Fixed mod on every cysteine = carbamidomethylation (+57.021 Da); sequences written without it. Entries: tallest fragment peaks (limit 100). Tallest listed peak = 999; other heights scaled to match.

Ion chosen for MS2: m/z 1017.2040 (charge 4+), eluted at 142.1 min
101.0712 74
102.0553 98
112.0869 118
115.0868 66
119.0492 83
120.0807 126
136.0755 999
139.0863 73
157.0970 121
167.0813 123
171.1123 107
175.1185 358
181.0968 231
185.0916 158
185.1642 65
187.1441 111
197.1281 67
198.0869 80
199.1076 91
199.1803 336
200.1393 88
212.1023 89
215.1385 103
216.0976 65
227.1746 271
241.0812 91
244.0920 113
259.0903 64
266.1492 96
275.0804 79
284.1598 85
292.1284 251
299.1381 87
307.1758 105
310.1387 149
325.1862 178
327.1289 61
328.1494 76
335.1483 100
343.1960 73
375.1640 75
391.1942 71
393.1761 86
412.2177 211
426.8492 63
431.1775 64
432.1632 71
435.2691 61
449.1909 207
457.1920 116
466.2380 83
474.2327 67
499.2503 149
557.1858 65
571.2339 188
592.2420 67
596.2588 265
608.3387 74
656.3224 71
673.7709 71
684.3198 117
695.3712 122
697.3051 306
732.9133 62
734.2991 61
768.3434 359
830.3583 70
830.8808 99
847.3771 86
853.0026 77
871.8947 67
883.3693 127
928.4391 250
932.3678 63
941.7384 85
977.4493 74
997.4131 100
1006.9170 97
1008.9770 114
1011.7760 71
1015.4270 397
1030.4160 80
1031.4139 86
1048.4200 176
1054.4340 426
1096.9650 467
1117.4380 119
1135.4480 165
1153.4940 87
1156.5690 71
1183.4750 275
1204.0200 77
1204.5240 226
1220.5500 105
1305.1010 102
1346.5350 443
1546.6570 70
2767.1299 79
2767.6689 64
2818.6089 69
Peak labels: imm Q = 101.0712 | imm E = 102.0553 | imm R-NH3 = 112.0869 | imm F = 120.0807 | imm Y = 136.0755 | SP-CO internal = 157.0970 | SP-H2O internal = 167.0813 | PT-CO internal = 171.1123 | y1 = 175.1185 | PT-H2O internal = 181.0968 | SP internal = 185.0916 | IT-CO internal = 187.1441 | IT-H2O internal = 197.1281 | PT internal = 199.1076 | IT internal = 215.1385 | EN-CO internal = 216.0976 | EE-H2O internal = 241.0812 | EN internal = 244.0920 | EE internal = 259.0903 | PSV-H2O internal = 266.1492 | NC internal = 275.0804 | PSV internal = 284.1598 | b2 = 292.1284 | PTE-H2O internal = 310.1387 | QIT-H2O internal = 325.1862 | PTE internal = 328.1494 | y2 = 335.1483 | QIT internal = 343.1960 | b3-H2O = 375.1640 | NIY internal = 391.1942 | b3 = 393.1761 | PSVQ internal = 412.2177 | y3-H2O = 431.1775 | y3-NH3 = 432.1632 | y3 = 449.1909 | PTEE internal = 457.1920 | b4-H2O = 474.2327 | DDYY internal = 557.1858 | PTEEN internal = 571.2339 | y10^2+ = 592.2420 | y4 = 596.2588 | y11^2+ = 673.7709 | PTEENI internal = 684.3198 | y5 = 697.3051 | y6 = 768.3434 | y7 = 883.3693 | y8 = 997.4131 | y17-NH3^2+ = 1006.9170 | y17^2+ = 1015.4270 | b8-H2O = 1030.4160 | b8-H2O 13C = 1031.4139 | b8 = 1048.4200 | y9 = 1054.4340 | y18^2+ = 1096.9650 | b9-H2O = 1117.4380 | b9 = 1135.4480 | y19^2+ = 1153.4940 | y10 = 1183.4750 | y20^2+ = 1204.0200 | y11 = 1346.5350 | b13 = 1546.6570
Proposed peptides:
#1 YQTVDDYYSPSVQITIYPTEENIYEGNDATFNCR (99%)
Mods: only the fixed ones; Chemical formula: C179H257N43O64S; Precursor error: -0.7 ppm; Matched intensity: 72%; Backbone bonds with an ion: 20 of 33; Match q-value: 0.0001; Protein match: UNC-52/Perlecan, putative (Bm8494, A0A4E9FES7); Protein positions: 39-72

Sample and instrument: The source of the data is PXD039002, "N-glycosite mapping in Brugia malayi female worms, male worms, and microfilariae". This sample is of Brugia malayi origin. Sample conditions: material: whole worms; time: adult male; treatment: PNGase F deglycosylation in 18O water; extract: total tryptic peptides (no enrichment). The protein sample was treated with trypsin for digestion. These spectra were measured on Q Exactive.